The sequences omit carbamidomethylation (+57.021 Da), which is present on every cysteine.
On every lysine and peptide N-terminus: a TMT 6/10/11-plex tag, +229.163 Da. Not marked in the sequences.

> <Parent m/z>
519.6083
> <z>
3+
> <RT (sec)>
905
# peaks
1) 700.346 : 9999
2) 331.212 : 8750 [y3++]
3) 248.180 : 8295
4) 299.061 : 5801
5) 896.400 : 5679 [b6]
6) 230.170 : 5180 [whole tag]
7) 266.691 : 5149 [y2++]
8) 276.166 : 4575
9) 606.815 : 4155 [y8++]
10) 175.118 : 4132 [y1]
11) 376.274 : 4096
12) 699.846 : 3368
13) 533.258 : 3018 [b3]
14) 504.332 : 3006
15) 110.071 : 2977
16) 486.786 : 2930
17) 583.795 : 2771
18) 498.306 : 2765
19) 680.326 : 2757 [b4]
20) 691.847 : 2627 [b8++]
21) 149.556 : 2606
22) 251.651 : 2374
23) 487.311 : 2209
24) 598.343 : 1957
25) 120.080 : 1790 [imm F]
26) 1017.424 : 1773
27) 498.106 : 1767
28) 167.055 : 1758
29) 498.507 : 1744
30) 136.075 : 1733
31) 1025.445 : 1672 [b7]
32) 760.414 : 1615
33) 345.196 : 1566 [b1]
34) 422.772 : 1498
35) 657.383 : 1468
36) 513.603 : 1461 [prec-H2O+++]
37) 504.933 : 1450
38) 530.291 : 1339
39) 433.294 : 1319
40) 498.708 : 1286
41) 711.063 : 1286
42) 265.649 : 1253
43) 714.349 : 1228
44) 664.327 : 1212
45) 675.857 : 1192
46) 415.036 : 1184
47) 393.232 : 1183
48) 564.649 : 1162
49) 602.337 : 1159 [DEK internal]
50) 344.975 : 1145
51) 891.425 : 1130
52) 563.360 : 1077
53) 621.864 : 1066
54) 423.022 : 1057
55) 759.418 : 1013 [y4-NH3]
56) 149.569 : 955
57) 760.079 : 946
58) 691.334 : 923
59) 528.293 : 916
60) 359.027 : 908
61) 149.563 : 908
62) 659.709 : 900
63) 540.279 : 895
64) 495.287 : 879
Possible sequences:
1) DMGFTDEKR (confidence 98%)
Monoisotopic mass: 1555.8070 Da | Bond coverage: 6 of 8 | Protein: Uncharacterized protein (CTHT_0052250, G0SDL9) | Protein positions: 217-225 | Observed mass: 1555.803 Da | Stretches of unproven order: M2-G3, T5-D6

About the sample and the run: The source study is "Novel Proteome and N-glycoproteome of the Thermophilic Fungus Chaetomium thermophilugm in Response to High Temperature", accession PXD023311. The sample is from Thermochaetoides thermophila. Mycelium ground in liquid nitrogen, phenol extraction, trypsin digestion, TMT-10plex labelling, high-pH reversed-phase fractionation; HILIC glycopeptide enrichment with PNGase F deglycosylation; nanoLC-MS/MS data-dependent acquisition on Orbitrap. Recorded for this sample: strain: CGMCC 3.17990; material: mycelium; medium: CCM medium; time: 3 days growth; temperature: 30, 50 and 55 °C mixed in one TMT set; fraction: 12. Proteolytic enzyme: trypsin. Data were collected with HCD fragmentation on Q Exactive Plus.